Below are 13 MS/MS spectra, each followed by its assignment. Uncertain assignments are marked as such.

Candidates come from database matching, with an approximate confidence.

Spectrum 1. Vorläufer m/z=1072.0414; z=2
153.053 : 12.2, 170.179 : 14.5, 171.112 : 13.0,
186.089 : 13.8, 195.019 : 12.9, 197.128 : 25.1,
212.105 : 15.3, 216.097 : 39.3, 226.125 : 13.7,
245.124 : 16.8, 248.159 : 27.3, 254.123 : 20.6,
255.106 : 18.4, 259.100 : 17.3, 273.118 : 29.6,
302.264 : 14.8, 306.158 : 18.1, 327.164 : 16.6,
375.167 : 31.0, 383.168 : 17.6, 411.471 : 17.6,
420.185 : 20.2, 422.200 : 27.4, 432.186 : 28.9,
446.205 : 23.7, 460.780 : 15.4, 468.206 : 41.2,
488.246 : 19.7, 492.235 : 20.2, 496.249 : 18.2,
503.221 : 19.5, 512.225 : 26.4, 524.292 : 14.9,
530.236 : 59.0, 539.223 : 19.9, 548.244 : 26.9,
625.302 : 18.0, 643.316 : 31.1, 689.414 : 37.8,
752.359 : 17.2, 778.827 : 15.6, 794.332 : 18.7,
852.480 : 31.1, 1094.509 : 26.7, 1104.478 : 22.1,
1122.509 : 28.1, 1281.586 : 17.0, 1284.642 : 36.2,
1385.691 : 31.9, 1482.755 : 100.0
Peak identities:
216.097: SGA internal
248.159: y2
273.118: GSGA internal
420.185: b5
468.206: PTGPD internal
530.236: b7-H2O
548.244: b7
643.316: b8-H2O
689.414: y6
852.480: y7
1284.642: y11
1385.691: y12
Rank 1: GAFGSGALPTGPDYYSQLLTK - 0.90

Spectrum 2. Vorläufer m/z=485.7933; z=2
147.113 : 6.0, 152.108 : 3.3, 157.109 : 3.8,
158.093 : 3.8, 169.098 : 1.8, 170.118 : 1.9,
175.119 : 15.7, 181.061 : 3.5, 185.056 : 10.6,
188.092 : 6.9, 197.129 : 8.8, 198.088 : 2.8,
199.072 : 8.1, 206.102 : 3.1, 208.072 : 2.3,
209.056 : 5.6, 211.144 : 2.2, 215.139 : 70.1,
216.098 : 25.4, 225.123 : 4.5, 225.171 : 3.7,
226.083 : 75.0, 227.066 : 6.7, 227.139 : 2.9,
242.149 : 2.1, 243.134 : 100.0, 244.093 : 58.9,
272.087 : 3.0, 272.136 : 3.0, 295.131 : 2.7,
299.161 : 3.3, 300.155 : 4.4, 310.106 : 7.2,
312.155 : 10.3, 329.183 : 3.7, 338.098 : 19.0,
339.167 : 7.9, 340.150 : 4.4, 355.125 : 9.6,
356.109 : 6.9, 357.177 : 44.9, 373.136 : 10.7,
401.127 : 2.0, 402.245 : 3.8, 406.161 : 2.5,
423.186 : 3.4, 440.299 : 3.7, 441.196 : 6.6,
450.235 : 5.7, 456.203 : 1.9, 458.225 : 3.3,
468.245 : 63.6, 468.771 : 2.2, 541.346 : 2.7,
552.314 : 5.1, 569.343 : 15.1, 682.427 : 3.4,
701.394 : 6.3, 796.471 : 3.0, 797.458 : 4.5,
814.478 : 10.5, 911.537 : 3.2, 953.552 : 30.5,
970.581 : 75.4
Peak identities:
157.109: y1-H2O
158.093: y1-NH3
175.119: y1
272.136: y2-NH3
402.245: y3
440.299: b4
541.346: a5
552.314: b5-NH3
569.343: b5
682.427: b6
796.471: b7
797.458: y7-NH3
814.478: y7
970.581: parent
Rank 1: RVLAELNR - 0.90

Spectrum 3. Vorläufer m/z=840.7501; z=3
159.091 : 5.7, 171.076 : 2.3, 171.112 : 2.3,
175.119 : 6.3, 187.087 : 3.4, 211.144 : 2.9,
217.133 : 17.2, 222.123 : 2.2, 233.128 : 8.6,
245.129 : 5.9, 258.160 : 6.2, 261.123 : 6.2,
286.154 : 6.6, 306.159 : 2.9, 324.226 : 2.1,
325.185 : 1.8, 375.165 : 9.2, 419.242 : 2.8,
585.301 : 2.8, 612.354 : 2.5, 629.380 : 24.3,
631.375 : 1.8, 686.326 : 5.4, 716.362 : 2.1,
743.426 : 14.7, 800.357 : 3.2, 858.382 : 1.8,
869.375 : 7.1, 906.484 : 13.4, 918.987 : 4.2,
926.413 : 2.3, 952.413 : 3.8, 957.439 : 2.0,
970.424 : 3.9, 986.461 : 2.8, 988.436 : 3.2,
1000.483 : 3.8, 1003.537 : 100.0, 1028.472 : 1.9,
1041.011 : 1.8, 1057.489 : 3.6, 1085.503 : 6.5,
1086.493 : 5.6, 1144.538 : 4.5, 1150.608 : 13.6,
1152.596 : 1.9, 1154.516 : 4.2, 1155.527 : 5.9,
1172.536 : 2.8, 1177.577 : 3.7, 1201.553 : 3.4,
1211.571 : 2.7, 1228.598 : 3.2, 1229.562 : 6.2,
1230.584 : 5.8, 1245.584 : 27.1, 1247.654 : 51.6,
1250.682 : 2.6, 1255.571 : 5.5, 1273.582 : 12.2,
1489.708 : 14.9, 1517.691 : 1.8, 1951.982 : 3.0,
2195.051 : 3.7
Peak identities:
159.091: immonium W
175.119: y1
211.144: PL internal
217.133: PF-CO internal
233.128: PY-CO internal
245.129: PF internal
258.160: a2
261.123: PY internal
286.154: b2
306.159: y2
324.226: PLI internal
325.185: NPL internal
375.165: PYN internal
419.242: y3
585.301: PYNPL internal
612.354: y5-NH3
629.380: y5
686.326: b5
743.426: y6
906.484: y7
957.439: b8
1000.483: a9
1003.537: y8
1028.472: b9
1085.503: b10
1144.538: a11
1150.608: y9
1154.516: b11-H2O
1155.527: b11-H2O 13C
1172.536: b11
1245.584: a12
1247.654: y10
1255.571: b12-H2O
1273.582: b12
1489.708: a14
1517.691: b14
Rank 1: VWEDRPSSAGSTPFPYNPLIMR - 0.99

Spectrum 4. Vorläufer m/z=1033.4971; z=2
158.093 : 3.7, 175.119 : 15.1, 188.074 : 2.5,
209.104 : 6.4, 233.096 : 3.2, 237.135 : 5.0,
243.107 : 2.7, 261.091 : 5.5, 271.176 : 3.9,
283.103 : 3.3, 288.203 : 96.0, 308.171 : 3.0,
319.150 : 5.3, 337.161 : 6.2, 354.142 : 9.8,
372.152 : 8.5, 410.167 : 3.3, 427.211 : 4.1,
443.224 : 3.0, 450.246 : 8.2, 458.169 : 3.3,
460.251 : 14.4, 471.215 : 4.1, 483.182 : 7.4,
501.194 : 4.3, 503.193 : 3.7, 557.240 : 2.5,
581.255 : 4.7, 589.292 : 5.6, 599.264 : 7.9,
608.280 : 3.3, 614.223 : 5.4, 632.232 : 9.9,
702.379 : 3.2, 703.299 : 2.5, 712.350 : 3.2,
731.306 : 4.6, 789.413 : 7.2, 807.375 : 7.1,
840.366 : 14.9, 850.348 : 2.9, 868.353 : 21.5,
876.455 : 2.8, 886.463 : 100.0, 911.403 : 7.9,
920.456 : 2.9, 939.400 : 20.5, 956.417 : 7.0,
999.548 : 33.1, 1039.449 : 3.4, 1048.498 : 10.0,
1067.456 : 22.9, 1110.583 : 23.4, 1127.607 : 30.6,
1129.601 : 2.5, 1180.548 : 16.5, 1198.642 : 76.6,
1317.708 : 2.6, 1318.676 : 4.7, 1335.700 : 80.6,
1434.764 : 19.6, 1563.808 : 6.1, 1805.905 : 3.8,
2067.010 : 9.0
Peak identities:
158.093: y1-NH3
175.119: y1
209.104: HA internal
233.096: a2
237.135: VH internal
243.107: GGGA internal
261.091: b2
271.176: y2-NH3
288.203: y2
308.171: VHA internal
337.161: HAQ internal
443.224: y4-NH3
450.246: HAQL internal
460.251: y4
503.193: b6
589.292: y5
599.264: PSLEGD internal
614.223: b7-H2O
632.232: b7
702.379: y6
731.306: b8
789.413: y7
840.366: a9
850.348: b9-H2O
868.353: b9
886.463: y8
911.403: a10
939.400: b10
999.548: y9
1067.456: b11
1110.583: y10-NH3
1127.607: y10
1180.548: b12
1198.642: y11
1318.676: y12-NH3
1335.700: y12
1434.764: y13
1563.808: y14
1805.905: y18
Rank 1: MEGGGAEVHAQLPSLEGDLR - 0.99

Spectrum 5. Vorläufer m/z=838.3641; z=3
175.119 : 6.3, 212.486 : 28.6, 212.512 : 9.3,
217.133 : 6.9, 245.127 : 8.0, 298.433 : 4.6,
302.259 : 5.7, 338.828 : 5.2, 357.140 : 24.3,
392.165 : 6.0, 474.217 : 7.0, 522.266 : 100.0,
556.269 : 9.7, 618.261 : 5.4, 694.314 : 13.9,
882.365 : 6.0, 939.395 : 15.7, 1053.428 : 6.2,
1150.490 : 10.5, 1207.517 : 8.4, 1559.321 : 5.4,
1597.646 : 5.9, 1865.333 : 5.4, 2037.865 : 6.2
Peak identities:
175.119: y1
245.127: y2-NH3
357.140: PGSD internal
392.165: PFM(ox) internal
474.217: b9^2+
522.266: y4
556.269: b6
694.314: y6
882.365: y8
939.395: y9
1053.428: y10
1150.490: y11
1207.517: y12
Rank 1: KAPGSDPFM(ox)SSGQGPNGGMGDPYSR - 0.90

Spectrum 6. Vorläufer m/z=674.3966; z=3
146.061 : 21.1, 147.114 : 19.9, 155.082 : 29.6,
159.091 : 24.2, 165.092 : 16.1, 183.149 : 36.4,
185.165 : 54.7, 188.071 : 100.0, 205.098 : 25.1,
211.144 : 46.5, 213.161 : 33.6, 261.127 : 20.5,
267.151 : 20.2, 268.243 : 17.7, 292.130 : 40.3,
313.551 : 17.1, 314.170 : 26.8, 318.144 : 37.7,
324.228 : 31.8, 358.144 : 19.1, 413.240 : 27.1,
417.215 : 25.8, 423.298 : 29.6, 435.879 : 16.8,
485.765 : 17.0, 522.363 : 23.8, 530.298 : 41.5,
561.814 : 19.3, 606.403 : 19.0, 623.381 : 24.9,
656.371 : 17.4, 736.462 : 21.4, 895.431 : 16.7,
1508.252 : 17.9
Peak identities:
147.114: y1
185.165: a2
213.161: b2
413.240: b4
623.381: b6
736.462: b7
Rank 1: VLAELPIIVVLM(ox)YQLYK - 0.90

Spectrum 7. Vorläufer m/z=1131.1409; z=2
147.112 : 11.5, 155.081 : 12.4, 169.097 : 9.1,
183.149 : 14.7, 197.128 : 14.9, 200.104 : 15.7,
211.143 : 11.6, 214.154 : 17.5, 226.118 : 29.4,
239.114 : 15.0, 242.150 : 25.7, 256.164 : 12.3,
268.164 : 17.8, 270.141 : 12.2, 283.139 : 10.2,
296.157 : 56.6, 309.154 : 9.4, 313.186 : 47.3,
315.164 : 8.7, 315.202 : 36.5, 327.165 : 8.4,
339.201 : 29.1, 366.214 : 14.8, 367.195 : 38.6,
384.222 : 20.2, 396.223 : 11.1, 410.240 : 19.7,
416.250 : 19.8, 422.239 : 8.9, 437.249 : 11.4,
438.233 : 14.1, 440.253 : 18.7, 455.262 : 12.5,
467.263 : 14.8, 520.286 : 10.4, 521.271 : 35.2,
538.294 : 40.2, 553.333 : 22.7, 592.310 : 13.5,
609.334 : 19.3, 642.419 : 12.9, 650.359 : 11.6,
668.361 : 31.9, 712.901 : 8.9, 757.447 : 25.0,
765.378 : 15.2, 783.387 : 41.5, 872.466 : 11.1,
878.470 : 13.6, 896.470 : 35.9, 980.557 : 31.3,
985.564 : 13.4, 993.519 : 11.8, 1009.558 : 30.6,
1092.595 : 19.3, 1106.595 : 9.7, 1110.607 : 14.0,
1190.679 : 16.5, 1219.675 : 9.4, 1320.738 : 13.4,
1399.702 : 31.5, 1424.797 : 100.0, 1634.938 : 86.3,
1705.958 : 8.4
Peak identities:
147.112: y1
155.081: PG internal
169.097: AP internal
183.149: PI-CO internal
211.143: PI internal
214.154: a2
226.118: PGA internal
242.150: b2
256.164: LAA internal
268.164: IPG internal
296.157: b3-NH3
313.186: b3
315.164: AAAT internal
315.202: y3
327.165: PGAT internal
339.201: IPGA internal
366.214: b4-H2O
367.195: b4-NH3
384.222: b4
416.250: y4
437.249: b5-H2O
438.233: b5-NH3
455.262: b5
538.294: b6-H2O
553.333: PGATLL internal
609.334: b7-H2O
642.419: y6
712.901: y14^2+
757.447: y7
872.466: y8
985.564: y9
1424.797: y14
1634.938: y16
1705.958: y17
Rank 1: QLAAATAPIPGATLLDDLITPAK - 0.99

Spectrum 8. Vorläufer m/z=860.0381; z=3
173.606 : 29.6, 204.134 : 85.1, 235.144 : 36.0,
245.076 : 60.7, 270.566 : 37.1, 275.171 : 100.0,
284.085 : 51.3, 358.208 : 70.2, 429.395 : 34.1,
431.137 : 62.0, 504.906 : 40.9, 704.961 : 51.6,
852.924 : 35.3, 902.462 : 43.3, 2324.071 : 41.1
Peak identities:
204.134: y2
245.076: DE internal
275.171: y3
284.085: b3-H2O
431.137: b4
902.462: y9
Rank 1: EGDEVGTGITDDNEDENSANQIAGK - 0.60

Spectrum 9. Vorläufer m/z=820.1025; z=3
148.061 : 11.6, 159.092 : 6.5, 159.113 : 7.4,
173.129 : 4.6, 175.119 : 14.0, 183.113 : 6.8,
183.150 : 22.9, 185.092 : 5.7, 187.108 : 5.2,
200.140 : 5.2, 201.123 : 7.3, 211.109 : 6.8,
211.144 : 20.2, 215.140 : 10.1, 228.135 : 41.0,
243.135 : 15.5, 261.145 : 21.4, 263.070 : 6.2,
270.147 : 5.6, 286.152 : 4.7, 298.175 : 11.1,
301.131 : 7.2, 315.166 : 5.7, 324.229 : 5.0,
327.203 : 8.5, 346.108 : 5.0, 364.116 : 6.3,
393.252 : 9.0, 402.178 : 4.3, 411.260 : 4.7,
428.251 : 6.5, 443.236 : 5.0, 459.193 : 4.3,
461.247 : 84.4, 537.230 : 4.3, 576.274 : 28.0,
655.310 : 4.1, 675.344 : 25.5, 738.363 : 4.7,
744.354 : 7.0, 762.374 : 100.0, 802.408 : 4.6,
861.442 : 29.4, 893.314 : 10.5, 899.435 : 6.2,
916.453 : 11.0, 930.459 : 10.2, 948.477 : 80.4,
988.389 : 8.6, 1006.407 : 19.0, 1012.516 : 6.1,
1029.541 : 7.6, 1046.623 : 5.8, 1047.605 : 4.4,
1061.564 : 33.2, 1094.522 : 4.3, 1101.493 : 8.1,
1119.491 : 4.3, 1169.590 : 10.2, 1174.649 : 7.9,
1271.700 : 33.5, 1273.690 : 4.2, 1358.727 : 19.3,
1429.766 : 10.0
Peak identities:
159.092: immonium W
159.113: SV-CO internal
173.129: VT-CO internal
175.119: y1
183.113: VT-H2O internal
183.150: PL-CO internal
185.092: SP internal
187.108: SV internal
200.140: a2
201.123: VT internal
211.109: b2-NH3
211.144: PL internal
228.135: b2
286.152: y2-NH3
298.175: SPL internal
301.131: WN internal
315.166: NVT internal
324.229: PLL internal
327.203: b3
402.178: TWN internal
411.260: SPLL internal
428.251: b4
443.236: y4-H2O
461.247: y4
576.274: y5
675.344: y6
762.374: y7
802.408: b7
861.442: y8
916.453: b8
930.459: y9-H2O
948.477: y9
1012.516: b9-NH3
1029.541: b9
1061.564: y10
1169.590: b11-H2O
1174.649: y11
1271.700: y12
1358.727: y13
1429.766: y14
Rank 1: LNVTSTWNLASPLLSVSVDGTQR - 0.99

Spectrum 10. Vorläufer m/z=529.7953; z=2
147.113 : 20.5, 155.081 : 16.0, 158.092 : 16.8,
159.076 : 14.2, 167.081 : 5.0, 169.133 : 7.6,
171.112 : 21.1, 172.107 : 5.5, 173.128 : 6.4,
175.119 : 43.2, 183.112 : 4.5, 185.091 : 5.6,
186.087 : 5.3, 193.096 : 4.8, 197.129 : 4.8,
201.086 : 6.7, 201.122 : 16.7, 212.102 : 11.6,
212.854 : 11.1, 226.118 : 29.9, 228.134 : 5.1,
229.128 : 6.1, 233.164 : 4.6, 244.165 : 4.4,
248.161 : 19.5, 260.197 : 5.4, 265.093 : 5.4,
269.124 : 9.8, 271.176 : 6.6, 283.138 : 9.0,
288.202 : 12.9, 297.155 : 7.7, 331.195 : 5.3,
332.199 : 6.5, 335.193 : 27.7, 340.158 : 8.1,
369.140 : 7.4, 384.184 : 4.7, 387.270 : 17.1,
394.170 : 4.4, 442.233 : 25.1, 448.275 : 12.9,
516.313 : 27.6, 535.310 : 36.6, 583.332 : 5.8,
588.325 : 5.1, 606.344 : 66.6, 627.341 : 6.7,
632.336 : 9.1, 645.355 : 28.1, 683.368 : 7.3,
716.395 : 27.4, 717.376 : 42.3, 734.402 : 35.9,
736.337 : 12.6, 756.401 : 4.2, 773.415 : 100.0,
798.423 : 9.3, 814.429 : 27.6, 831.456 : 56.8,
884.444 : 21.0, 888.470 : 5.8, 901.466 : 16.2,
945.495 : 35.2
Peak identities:
147.113: y1
155.081: GP internal
159.076: AS internal
171.112: b2
173.128: SL-CO internal
183.112: SL-H2O internal
201.122: SL internal
212.102: GGP internal
226.118: PQ internal
228.134: b3
248.161: y2
283.138: GPQ internal
297.155: PQA internal
335.193: y3
384.184: PQAS internal
448.275: y4
535.310: y5
606.344: y6
716.395: y7-H2O
717.376: y7-NH3
734.402: y7
814.429: y8-NH3
831.456: y8
888.470: y9
945.495: y10
Rank 1: LGGPQASLSTK - 0.99

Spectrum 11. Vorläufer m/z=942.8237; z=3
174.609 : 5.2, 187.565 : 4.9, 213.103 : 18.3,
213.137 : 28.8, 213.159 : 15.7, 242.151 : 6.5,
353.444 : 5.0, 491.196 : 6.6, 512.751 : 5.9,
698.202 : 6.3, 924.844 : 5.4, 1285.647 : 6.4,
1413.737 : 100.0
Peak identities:
213.159: VL internal
242.151: LQ internal
1413.737: b12
Rank 1: QATQVLQEMRDLGELSQEAPGLREK - 0.60

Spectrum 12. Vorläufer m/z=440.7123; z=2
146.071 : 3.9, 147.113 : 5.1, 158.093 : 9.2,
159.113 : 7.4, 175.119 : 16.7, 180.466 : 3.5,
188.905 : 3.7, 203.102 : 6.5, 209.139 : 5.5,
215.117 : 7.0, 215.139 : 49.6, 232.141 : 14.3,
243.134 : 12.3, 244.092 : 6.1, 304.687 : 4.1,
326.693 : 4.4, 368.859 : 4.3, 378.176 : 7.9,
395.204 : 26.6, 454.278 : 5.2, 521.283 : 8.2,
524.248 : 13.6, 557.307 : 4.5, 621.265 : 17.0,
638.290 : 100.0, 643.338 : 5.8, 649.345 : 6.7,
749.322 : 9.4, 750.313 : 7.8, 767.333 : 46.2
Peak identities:
158.093: y1-NH3
175.119: y1
215.117: y2-NH3
215.139: a2
232.141: y2
243.134: b2
244.092: EN internal
378.176: y3-NH3
395.204: y3
524.248: y4
621.265: y5-NH3
638.290: y5
749.322: y6-H2O
750.313: y6-NH3
767.333: y6
Rank 1: LENEYGR - 0.99

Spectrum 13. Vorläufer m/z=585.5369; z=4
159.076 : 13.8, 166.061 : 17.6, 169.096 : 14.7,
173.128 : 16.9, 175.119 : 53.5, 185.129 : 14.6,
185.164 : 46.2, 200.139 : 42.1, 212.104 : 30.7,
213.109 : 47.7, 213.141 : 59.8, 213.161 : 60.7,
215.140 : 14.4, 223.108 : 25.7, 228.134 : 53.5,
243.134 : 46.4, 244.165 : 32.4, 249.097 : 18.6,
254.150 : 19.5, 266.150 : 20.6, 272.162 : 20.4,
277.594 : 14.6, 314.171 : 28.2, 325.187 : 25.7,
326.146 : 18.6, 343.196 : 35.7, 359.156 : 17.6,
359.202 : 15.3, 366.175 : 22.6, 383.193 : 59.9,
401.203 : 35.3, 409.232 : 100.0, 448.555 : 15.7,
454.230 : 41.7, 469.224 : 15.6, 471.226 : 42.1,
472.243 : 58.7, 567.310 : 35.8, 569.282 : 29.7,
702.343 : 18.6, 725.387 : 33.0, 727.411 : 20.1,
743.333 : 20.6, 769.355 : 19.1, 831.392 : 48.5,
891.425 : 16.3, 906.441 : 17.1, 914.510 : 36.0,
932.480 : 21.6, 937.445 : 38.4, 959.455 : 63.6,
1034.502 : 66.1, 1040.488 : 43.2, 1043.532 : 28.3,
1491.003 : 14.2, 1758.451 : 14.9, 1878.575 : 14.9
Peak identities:
175.119: y1
200.139: a2
228.134: b2
266.150: PPA internal
409.232: y3
454.230: b9-H2O^2+
469.224: y9^2+
569.282: b11^2+
769.355: y7
937.445: y9
1034.502: y10
1040.488: b10
Rank 1: NLAPHHASPDPPAPPASASDPHR - 0.90

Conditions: Species of origin: Homo sapiens. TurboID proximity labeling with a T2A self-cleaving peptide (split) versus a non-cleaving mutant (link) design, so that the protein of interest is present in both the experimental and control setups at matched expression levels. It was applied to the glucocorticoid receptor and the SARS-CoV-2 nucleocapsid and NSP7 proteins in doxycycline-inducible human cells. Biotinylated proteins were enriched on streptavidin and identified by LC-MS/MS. The protein sample was treated with trypsin for digestion. Run on Q Exactive HF. Fragment peaks have been charge-reduced to 1+ wherever their charge could be determined.